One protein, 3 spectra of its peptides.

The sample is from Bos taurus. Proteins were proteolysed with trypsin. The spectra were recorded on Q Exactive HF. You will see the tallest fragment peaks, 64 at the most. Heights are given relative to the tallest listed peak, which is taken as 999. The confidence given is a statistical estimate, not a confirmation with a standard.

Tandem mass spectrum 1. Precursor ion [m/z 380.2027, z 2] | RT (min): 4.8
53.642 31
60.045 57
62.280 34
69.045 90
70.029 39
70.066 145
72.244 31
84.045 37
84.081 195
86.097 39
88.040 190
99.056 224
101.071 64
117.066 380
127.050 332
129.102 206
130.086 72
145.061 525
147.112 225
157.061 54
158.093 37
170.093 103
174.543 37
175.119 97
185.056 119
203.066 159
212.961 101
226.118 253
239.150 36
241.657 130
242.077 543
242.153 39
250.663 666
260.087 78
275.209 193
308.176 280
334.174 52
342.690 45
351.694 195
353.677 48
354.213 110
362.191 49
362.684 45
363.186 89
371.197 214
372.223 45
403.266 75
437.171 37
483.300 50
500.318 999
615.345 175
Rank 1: GSDPQKK
Confidence in the match: firm
Other contenders: none close
Ion assignments:
53.642 31 n/a
60.045 57 imm. S
62.280 34 n/a
69.045 90 n/a
70.029 39 n/a
70.066 145 imm. P
72.244 31 n/a
84.045 37 imm. Q-NH3
84.081 195 imm. K-NH3
86.097 39 n/a
88.040 190 imm. D
99.056 224 n/a
101.071 64 imm. Q
117.066 380 a2
127.050 332 b2-H2O
129.102 206 y1-H2O
130.086 72 y1-NH3
145.061 525 b2
147.112 225 y1
157.061 54 n/a
158.093 37 n/a
170.093 103 n/a
174.543 37 n/a
175.119 97 n/a
185.056 119 internal-SD-H2O
203.066 159 internal-SD
212.961 101 n/a
226.118 253 internal-PQ
239.150 36 n/a
241.657 130 n/a
242.077 543 b3-H2O
242.153 39 n/a
250.663 666 y4++
260.087 78 b3
275.209 193 y2
308.176 280 y5++
334.174 52 n/a
342.690 45 y6-H2O++
351.694 195 y6++
353.677 48 n/a
354.213 110 internal-PQK
362.191 49 n/a
362.684 45 n/a
363.186 89 n/a
371.197 214 precursor-H2O++
372.223 45 n/a
403.266 75 y3
437.171 37 n/a
483.300 50 n/a
500.318 999 y4
615.345 175 y5

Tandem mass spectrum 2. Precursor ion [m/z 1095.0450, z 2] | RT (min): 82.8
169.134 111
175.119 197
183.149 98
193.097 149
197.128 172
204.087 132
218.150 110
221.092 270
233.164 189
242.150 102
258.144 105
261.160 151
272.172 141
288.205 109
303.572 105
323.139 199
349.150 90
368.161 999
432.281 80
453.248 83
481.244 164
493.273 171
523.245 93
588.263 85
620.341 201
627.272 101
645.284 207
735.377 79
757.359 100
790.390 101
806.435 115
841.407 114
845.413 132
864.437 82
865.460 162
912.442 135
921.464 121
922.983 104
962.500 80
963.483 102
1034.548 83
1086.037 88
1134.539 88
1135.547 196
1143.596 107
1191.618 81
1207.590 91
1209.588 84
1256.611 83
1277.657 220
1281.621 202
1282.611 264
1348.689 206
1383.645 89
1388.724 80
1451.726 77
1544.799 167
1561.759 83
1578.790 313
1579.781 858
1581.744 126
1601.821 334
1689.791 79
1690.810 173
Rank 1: GATDDKGPVAGWIN[+0.9840]ALEAFQK
Confidence in the match: firm
Other contenders: none close
Ion assignments:
169.134 111 n/a
175.119 197 n/a
183.149 98 n/a
193.097 149 n/a
197.128 172 n/a
204.087 132 n/a
218.150 110 n/a
221.092 270 n/a
233.164 189 n/a
242.150 102 n/a
258.144 105 y2-NH3
261.160 151 n/a
272.172 141 n/a
288.205 109 n/a
303.572 105 n/a
323.139 199 n/a
349.150 90 n/a
368.161 999 n/a
432.281 80 n/a
453.248 83 n/a
481.244 164 n/a
493.273 171 y4
523.245 93 n/a
588.263 85 b6
620.341 201 n/a
627.272 101 b7-H2O
645.284 207 b7
735.377 79 n/a
757.359 100 n/a
790.390 101 n/a
806.435 115 y7
841.407 114 b9
845.413 132 n/a
864.437 82 n/a
865.460 162 y16++
912.442 135 b10
921.464 121 y8
922.983 104 y17++
962.500 80 n/a
963.483 102 n/a
1034.548 83 y9
1086.037 88 precursor-H2O++
1134.539 88 n/a
1135.547 196 n/a
1143.596 107 n/a
1191.618 81 n/a
1207.590 91 n/a
1209.588 84 n/a
1256.611 83 n/a
1277.657 220 y11
1281.621 202 n/a
1282.611 264 n/a
1348.689 206 y12
1383.645 89 b14
1388.724 80 n/a
1451.726 77 n/a
1544.799 167 y14
1561.759 83 n/a
1578.790 313 n/a
1579.781 858 n/a
1581.744 126 n/a
1601.821 334 y15
1689.791 79 n/a
1690.810 173 n/a

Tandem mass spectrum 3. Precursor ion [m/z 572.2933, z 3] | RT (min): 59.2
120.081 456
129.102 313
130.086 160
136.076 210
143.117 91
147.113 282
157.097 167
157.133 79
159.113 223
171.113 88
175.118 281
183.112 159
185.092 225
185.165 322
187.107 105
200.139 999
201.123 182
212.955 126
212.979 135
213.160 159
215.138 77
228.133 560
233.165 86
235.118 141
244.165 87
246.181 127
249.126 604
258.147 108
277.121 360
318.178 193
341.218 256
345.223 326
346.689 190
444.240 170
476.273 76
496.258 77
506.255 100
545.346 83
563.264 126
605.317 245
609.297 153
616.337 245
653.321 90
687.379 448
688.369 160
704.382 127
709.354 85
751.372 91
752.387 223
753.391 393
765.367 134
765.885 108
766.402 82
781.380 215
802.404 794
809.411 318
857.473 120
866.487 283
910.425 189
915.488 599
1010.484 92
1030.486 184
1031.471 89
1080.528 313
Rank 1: PSLSLHGIEGAFSGSGAK
Confidence in the match: firm
Other contenders: none close
Ion assignments:
120.081 456 imm. F
129.102 313 y1-H2O
130.086 160 y1-NH3
136.076 210 n/a
143.117 91 n/a
147.113 282 y1
157.097 167 a2
157.133 79 n/a
159.113 223 n/a
171.113 88 n/a
175.118 281 n/a
183.112 159 n/a
185.092 225 b2
185.165 322 n/a
187.107 105 n/a
200.139 999 y2-H2O
201.123 182 y2-NH3
212.955 126 n/a
212.979 135 n/a
213.160 159 n/a
215.138 77 n/a
228.133 560 n/a
233.165 86 n/a
235.118 141 n/a
244.165 87 n/a
246.181 127 n/a
249.126 604 n/a
258.147 108 y3-NH3
277.121 360 n/a
318.178 193 b6++
341.218 256 n/a
345.223 326 n/a
346.689 190 b7++
444.240 170 n/a
476.273 76 n/a
496.258 77 b10++
506.255 100 y6
545.346 83 n/a
563.264 126 n/a
605.317 245 b12++
609.297 153 y13++
616.337 245 n/a
653.321 90 y7
687.379 448 n/a
688.369 160 n/a
704.382 127 n/a
709.354 85 y15++
751.372 91 n/a
752.387 223 n/a
753.391 393 n/a
765.367 134 n/a
765.885 108 n/a
766.402 82 n/a
781.380 215 y9
802.404 794 n/a
809.411 318 y17++
857.473 120 n/a
866.487 283 n/a
910.425 189 y10
915.488 599 n/a
1010.484 92 n/a
1030.486 184 n/a
1031.471 89 n/a
1080.528 313 y12

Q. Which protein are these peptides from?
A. Cytosolic non-specific dipeptidase (CNDP2, Q3ZC84).

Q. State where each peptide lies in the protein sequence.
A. GSDPQKK (86-92), GATDDKGPVAGWINALEAFQK (129-149), PSLSLHGIEGAFSGSGAK (312-329).

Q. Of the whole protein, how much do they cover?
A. The peptides cover 46 of the 475 residues, i.e. 10%.